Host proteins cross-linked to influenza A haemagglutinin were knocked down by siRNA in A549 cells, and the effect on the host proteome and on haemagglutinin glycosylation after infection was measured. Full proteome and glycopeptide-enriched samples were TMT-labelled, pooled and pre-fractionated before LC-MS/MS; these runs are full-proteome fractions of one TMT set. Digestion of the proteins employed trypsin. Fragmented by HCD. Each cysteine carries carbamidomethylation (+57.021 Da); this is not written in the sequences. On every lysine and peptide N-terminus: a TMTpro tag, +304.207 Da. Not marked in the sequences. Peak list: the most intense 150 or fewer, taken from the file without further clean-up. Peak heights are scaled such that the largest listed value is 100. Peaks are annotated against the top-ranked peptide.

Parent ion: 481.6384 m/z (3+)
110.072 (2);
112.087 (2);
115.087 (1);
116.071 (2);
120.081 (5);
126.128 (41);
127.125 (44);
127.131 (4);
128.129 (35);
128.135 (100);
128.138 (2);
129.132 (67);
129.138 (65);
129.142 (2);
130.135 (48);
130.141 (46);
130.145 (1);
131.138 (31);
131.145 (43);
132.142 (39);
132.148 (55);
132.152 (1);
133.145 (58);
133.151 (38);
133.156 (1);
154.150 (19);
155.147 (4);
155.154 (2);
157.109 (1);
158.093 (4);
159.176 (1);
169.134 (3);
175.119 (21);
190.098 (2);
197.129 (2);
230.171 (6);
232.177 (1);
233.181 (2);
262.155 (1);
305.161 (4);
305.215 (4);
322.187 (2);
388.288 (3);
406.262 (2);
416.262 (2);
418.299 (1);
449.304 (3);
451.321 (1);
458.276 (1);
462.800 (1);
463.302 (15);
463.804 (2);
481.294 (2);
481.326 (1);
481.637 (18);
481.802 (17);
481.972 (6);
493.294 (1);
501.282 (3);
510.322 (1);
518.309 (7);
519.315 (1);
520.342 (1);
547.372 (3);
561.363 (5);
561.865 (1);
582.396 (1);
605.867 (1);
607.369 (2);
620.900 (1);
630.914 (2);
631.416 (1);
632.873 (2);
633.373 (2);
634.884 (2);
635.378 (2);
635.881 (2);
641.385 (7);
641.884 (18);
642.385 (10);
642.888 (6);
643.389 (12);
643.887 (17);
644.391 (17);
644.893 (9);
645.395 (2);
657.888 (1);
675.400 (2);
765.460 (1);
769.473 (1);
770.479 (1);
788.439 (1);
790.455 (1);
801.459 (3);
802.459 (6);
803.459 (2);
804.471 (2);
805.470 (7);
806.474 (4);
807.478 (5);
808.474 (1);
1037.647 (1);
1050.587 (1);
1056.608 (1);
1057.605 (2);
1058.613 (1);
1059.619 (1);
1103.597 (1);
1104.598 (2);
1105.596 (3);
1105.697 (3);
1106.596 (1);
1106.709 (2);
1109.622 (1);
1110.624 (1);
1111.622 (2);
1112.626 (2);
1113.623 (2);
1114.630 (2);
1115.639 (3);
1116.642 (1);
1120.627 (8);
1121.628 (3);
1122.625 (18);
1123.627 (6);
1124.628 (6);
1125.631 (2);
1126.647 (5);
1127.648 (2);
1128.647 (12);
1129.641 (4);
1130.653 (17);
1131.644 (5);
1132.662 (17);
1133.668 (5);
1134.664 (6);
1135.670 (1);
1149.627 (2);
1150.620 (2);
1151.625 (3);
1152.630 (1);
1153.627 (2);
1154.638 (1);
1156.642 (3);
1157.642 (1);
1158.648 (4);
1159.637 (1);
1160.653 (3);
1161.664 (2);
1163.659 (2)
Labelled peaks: imm. R-NH3 112.087 | imm. F 120.081 | reporter ion 126.128 | reporter ion 127.125 | reporter ion 127.131 | reporter ion 128.129 | reporter ion 128.135 | reporter ion 128.138 | reporter ion 129.132 | reporter ion 129.138 | reporter ion 129.142 | reporter ion 130.135 | reporter ion 130.141 | reporter ion 130.145 | reporter ion 131.138 | reporter ion 131.145 | reporter ion 132.142 | reporter ion 132.148 | reporter ion 132.152 | reporter ion 133.145 | reporter ion 133.151 | reporter ion 133.156 | y1-H2O 157.109 | y1-NH3 158.093 | y1 175.119 | y2-NH3 305.161 | intact tag 305.215 | y2 322.187 | b1 406.262 | b3++ 463.302 | b3++ 13C 463.804 | precursor+++ 481.637 | precursor+++ 13C 481.972 | b2 493.294 | y4-NH3 501.282 | y6-H2O++ 510.322 | y4 518.309 | y4 13C 519.315 | b5++ 561.363 | b5++ 13C 561.865 | y6 1037.647
Best candidate: TSKPVFR
Match probability: 90%
Calculated mass: 1441.8902 Da; Error: +2.2 ppm; Intensity explained: 66%; Backbone bonds with an ion: 5 of 6; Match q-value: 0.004; Protein: Transmembrane protein 126A (TMEM126A, Q9H061); Protein positions: 151-157; Neutral mass: 1441.893 Da